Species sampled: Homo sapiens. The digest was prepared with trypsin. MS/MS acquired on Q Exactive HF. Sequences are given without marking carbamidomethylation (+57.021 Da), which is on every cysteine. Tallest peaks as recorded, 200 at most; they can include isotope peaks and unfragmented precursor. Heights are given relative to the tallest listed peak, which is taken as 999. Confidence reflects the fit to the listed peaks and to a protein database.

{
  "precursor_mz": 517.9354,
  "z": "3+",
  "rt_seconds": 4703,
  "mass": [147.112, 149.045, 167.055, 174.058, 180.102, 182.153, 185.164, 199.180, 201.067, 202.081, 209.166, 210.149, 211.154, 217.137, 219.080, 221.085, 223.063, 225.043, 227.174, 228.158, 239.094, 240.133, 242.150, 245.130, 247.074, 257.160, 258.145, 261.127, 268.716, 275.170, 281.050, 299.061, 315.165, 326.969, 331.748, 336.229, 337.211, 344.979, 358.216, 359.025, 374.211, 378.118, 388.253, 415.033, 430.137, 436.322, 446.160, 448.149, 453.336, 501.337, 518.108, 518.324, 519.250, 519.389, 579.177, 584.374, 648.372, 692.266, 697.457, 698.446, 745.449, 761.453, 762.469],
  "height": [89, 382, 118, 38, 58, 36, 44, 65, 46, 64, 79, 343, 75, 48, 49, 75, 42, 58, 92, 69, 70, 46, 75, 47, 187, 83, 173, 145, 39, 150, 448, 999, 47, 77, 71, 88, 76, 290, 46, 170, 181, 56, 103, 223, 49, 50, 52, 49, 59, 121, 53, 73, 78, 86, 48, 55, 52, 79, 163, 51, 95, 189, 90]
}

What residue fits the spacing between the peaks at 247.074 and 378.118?
The match is methionine (M): gap 131.044, residue mass 131.040.

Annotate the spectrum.
147.112 -> y1, 275.170 -> y2, 388.253 -> y3, 501.337 -> y4, 648.372 -> y5, 761.453 -> y6, 247.074 -> b2, 378.118 -> b3, 692.266 -> b6, 257.160 -> y2-H2O, 258.145 -> y2-NH3, 584.374 -> y5-CH4SO, 697.457 -> y6-CH4SO, 219.080 -> a2

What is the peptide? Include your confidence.
MDMSNIVLM(+15.99)LIQK [0.99]